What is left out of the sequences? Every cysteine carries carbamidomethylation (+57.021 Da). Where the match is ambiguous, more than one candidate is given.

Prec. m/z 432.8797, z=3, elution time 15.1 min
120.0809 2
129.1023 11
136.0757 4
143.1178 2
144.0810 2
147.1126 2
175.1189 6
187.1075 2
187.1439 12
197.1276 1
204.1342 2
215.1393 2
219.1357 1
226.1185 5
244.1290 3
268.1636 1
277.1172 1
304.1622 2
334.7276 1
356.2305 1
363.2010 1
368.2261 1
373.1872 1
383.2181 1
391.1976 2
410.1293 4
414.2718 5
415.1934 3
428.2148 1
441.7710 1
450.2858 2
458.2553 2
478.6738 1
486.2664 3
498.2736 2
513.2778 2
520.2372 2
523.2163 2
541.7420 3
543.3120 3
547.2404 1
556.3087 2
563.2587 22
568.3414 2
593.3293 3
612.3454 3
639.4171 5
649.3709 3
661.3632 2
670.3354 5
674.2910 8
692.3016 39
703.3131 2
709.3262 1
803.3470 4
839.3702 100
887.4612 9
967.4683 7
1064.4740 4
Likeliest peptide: TLDKFEMQER
Est. probability: 0.99
Could also be: none
Elemental formula: C55H89N15O19S; Monoisotopic mass: 1295.6180 Da; Backbone bonds with an ion: 7 of 9; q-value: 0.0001; From protein: Phototropin (PHOT, Q8LPD9); Protein's organism: Chlamydomonas reinhardtii; Stretches of unproven order: T1-L2, M7-Q8
Fragment annotation: 120.0809 immonium F, 175.1189 y1, 187.1439 a2, 197.1276 b2-H2O, 215.1393 b2, 244.1290 int DK, 277.1172 int FE, 304.1622 y2, 391.1976 int DKF, 415.1934 y3-NH3, 458.2553 b4, 520.2372 int DKFE, 541.7420 y8(2+), 563.2587 y4, 674.2910 y5-H2O, 692.3016 y5, 839.3702 y6, 967.4683 y7, 1064.4740 y8-H2O

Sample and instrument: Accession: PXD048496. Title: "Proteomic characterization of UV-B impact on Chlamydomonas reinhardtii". Sampled organism(s): Chlamydomonas reinhardtii. Conditions of this sample: material: cells, membrane-enriched pellet; treatment: control (UV-B blocked); time: 16 h; medium: High Salt Medium. The peptides come from proteins digested with trypsin. Instrument: Q Exactive HF.